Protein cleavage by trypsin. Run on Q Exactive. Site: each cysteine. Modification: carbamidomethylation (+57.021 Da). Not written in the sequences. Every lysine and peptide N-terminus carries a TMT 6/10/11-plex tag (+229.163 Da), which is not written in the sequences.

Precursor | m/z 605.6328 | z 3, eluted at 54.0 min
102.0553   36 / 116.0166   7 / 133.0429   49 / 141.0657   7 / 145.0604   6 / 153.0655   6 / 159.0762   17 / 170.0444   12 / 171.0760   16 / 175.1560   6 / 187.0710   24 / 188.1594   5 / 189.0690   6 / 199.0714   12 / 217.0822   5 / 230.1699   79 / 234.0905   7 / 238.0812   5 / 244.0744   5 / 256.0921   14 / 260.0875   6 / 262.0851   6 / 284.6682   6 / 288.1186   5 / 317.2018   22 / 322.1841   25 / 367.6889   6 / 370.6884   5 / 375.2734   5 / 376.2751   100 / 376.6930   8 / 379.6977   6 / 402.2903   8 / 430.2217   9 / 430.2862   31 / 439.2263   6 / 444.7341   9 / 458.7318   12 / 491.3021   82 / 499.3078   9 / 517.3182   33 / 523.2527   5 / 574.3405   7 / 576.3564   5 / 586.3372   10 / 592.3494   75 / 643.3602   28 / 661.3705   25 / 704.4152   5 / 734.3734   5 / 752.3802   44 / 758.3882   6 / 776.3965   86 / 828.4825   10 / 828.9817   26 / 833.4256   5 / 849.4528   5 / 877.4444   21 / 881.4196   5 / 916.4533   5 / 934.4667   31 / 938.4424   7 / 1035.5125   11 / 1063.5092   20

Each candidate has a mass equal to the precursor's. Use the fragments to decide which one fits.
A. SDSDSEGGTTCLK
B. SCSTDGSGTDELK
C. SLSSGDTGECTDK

Answer: C (SLSSGDTGECTDK).

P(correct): 0.99
Peak labels:
376.2751,y(1)
776.3965,b(6)
491.3021,y(2)
230.1699,intact tag
592.3494,y(3)
133.0429,Imm-C(cam)
752.3802,y(4)
102.0553,Imm-E
517.3182,b(3)
430.2862,b(2)
934.4667,b(8)
643.3602,b(5)-H2O
661.3705,b(5)
187.0710,internal-GE
317.2018,b(1)
877.4444,b(7)
1063.5092,b(9)
159.0762,internal-TG
199.0714,internal-DT-H2O
1035.5125,a(9)
586.3372,b(4)-H2O
499.3078,b(3)-H2O
376.6930,y(4)++
402.2903,a(2)
141.0657,internal-TG-H2O
234.0905,internal-CT-CO
574.3405,y(3)-H2O
938.4424,y(6)
367.6889,y(4)-H2O++
260.0875,internal-SGD
145.0604,internal-SG
758.3882,b(6)-H2O
262.0851,internal-CT
288.1186,internal-TGE
849.4528,a(7)
217.0822,internal-DT
244.0744,internal-CT-H2O
916.4533,b(8)-H2O
734.3734,y(4)-H2O
881.4196,y(5)